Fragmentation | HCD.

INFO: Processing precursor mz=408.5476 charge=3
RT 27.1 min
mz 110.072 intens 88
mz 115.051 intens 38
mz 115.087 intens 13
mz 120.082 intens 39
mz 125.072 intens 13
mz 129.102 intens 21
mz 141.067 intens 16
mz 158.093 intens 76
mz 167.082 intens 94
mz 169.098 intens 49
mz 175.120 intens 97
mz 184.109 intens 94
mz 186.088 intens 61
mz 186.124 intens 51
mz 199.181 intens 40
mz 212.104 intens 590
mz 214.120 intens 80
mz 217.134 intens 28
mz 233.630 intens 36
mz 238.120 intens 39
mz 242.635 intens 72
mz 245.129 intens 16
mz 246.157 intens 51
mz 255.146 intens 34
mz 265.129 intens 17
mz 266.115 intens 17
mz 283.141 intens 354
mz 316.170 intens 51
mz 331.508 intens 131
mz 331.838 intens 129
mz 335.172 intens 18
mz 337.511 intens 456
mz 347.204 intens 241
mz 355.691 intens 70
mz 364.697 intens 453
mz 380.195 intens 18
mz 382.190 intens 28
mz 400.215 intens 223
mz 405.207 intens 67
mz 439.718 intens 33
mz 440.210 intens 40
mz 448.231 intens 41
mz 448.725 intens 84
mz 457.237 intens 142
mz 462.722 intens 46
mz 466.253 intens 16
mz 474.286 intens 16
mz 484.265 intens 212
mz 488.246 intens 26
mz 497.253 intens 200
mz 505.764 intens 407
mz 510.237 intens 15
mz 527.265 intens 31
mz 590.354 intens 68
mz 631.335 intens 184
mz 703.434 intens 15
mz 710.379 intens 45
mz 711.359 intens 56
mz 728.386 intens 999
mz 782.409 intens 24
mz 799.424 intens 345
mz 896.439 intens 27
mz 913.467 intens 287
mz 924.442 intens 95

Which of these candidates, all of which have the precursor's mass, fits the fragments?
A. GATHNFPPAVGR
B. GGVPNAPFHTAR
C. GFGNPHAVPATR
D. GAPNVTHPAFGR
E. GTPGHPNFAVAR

The answer is B.

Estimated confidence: secure
Ion assignments: y6 at 728.386, internal PN at 212.104, y9+++ at 337.511, y6++ at 364.697, y9++ at 505.764, internal PNA at 283.141, y7 at 799.424, y8 at 913.467, y3 at 347.204, y7++ at 400.215, y4 at 484.265, y9-NH3++ at 497.253, y5 at 631.335, y8++ at 457.237, y1 at 175.120, internal PN-CO at 184.109, H immonium at 110.072, y8-NH3++ at 448.725, b3 at 214.120, y1-NH3 at 158.093, y4++ at 242.635, y6-H2O++ at 355.691, internal NA at 186.088, y6-NH3 at 711.359, a3 at 186.124, y2 at 246.157, y5++ at 316.170, internal AP at 169.098, y6-H2O at 710.379, y8-H2O++ at 448.231, F immonium at 120.082, b2 at 115.051, y4-H2O++ at 233.630, internal PNAPF at 527.265, internal PF-CO at 217.134, internal PFH at 382.190, y8-NH3 at 896.439, internal PNAP at 380.195, internal PF at 245.129, y4-H2O at 466.253